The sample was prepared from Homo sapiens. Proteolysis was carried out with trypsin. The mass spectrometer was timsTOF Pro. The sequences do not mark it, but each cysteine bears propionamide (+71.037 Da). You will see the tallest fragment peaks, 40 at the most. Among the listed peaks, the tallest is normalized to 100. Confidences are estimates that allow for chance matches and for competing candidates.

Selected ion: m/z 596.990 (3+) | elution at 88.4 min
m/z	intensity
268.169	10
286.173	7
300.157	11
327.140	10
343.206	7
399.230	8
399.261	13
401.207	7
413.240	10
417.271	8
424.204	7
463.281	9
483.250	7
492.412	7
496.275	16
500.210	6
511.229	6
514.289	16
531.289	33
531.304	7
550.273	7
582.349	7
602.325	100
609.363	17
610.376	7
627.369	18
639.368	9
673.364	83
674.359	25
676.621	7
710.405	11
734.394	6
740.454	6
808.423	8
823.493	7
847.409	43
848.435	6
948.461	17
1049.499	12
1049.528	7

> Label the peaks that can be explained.
531.289 -> y4+; 602.325 -> y5+; 673.364 -> y6+; 847.409 -> y7+; 424.204 -> y7++; 948.461 -> y8+; 1049.499 -> y9+; 286.173 -> b3+; 399.261 -> b4+; 514.289 -> b5+; 627.369 -> b6+; 740.454 -> b7+; 399.230 -> y3-NH3+; 268.169 -> b3-H2O+; 496.275 -> b5-H2O+; 609.363 -> b6-H2O+; 823.493 -> b8-H2O+; 300.157 -> int. AID; 413.240 -> int. AIDI

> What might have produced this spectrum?
LTAIDILTTCAADIQR
Probability correct: 0.99
Competing matches: none in contention

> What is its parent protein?
U5 small nuclear ribonucleoprotein 200 kDa helicase (SNRNP200, O75643), residues 1571 to 1586.

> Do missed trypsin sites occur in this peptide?
Count: 0.

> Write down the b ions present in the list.
b3, b4, b5, b6 and b7.

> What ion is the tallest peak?
The ion y5+ accounts for m/z 602.325: the last 5 residues (ADIQR), charge 1+.